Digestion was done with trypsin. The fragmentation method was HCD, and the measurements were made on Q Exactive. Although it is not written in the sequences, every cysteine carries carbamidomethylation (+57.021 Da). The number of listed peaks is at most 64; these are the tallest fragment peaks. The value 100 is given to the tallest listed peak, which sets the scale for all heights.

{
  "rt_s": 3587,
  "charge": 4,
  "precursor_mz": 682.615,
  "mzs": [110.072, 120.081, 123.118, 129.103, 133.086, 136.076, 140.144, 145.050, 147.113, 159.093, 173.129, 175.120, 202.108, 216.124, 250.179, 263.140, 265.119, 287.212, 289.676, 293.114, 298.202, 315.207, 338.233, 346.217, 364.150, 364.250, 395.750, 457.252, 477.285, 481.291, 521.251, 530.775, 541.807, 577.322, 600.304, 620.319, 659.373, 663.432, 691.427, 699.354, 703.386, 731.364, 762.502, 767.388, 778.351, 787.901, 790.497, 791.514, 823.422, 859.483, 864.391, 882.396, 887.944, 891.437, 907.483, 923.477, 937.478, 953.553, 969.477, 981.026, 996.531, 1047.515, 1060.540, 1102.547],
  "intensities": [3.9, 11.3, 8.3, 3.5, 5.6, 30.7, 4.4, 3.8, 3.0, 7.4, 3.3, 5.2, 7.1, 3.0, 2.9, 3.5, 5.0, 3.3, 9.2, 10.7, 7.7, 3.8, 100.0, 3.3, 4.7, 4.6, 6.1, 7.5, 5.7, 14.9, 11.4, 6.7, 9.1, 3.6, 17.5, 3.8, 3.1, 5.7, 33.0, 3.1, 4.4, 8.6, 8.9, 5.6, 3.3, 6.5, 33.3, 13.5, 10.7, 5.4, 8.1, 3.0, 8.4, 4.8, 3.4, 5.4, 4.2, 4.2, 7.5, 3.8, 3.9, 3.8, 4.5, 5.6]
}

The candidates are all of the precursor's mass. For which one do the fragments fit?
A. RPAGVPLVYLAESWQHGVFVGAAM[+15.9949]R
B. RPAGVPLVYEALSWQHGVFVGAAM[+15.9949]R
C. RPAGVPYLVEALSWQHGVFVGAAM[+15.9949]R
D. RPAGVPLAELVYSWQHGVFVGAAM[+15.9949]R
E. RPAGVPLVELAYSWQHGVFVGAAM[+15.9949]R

The peptide is RPAGVPLVYEALSWQHGVFVGAAM[+15.9949]R (B). b and y ion matches: 20 for A, 24 for B, 20 for C, 14 for D and 17 for E.

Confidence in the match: 0.99
Fragment matches: 110.072 Imm-H, 120.081 Imm-F, 136.076 Imm-Y, 159.093 Imm-W, 175.120 y1, 263.140 int(VY), 265.119 int(YE-CO), 289.676 b6 2+, 293.114 int(YE), 346.217 b7 2+, 364.150 int(YEA), 395.750 b8 2+, 457.252 y5-CH4SO, 477.285 b9 2+, 481.291 b5, 521.251 y5, 530.775 y10 2+, 541.807 b10 2+, 577.322 b11 2+, 620.319 y6, 663.432 a7, 691.427 b7, 703.386 b19 3+, 731.364 y13 2+, 762.502 a8, 767.388 y7, 787.901 y14 2+, 790.497 b8, 823.422 y15 2+, 859.483 y9-CH4SO, 887.944 y16 2+, 923.477 y9, 937.478 y17-CH4SO 2+, 953.553 b9, 969.477 y17 2+, 981.026 b18 2+, 1060.540 y10